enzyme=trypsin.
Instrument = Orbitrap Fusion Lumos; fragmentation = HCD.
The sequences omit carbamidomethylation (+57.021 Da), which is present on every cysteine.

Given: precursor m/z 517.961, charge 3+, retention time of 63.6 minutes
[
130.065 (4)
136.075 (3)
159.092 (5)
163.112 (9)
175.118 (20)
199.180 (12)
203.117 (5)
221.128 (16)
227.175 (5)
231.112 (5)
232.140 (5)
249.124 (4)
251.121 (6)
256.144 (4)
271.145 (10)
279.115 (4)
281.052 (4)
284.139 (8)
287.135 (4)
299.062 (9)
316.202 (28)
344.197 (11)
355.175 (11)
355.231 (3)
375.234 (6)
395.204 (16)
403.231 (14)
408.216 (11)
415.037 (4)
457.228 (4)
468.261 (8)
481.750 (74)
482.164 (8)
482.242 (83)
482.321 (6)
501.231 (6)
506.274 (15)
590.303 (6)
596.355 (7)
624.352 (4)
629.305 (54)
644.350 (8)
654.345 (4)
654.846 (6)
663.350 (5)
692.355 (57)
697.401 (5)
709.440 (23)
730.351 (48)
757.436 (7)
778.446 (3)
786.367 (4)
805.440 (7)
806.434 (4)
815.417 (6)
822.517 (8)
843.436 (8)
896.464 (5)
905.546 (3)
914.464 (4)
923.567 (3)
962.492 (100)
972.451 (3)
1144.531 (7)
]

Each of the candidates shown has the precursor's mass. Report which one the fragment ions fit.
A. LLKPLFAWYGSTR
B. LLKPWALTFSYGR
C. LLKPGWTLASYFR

LLKPWALTFSYGR, labeled B.

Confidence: very high, 99%
Fragment ions: y1 = 175.12, y2 = 232.14, y3 = 395.20, y4 = 482.24, y5 = 629.31, y6 = 730.35, y7 = 843.44, y8 = 914.46, y11++ = 663.35, b2 = 227.18, b6 = 709.44, b7 = 822.52, b8 = 923.57, y8-H2O = 896.46, y10-H2O++ = 590.30, y11-H2O++ = 654.35, y11-NH3++ = 654.85, a2 = 199.18, internal-PWA = 355.18, internal-PWAL = 468.26, Imm-Y = 136.08, Imm-W = 159.09